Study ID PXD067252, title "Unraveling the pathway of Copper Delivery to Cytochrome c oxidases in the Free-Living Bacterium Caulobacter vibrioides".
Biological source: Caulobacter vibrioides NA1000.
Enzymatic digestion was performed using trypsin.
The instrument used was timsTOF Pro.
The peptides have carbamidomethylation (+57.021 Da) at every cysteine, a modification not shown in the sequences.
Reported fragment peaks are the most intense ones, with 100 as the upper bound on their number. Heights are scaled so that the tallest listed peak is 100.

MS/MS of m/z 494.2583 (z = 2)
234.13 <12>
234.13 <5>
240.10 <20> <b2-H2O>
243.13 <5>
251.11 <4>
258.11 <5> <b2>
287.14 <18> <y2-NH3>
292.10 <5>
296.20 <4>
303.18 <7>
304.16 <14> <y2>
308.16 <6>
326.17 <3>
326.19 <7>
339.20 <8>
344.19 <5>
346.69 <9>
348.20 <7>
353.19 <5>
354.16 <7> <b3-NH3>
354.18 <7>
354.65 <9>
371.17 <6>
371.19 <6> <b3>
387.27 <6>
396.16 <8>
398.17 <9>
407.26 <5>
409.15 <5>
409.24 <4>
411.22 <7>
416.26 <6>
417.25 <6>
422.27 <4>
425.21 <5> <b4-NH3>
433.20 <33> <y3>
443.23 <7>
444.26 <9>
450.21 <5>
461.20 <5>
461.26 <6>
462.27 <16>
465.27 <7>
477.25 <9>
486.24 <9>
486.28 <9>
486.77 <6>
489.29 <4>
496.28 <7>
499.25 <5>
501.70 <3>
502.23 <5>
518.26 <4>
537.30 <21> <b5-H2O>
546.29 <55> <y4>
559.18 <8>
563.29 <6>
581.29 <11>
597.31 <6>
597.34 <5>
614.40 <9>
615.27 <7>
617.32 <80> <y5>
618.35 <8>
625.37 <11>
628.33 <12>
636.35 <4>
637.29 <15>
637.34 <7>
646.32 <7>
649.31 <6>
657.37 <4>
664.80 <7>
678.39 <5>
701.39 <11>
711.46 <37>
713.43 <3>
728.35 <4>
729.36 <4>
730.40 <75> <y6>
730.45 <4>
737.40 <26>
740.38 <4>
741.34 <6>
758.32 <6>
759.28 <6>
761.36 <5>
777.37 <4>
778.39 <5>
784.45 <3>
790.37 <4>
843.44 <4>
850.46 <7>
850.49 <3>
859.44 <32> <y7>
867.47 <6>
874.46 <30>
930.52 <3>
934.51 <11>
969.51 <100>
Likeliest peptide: QELALEER
Posterior probability: 0.99
Close rivals: none found
Mods: none | Calculated monoisotopic mass: 986.5033 Da | Precursor mass error: -1.2 ppm | Share of listed intensity explained: 34% | Cleavages seen: 6 of 7 | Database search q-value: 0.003 | Precursor neutral mass: 986.502 Da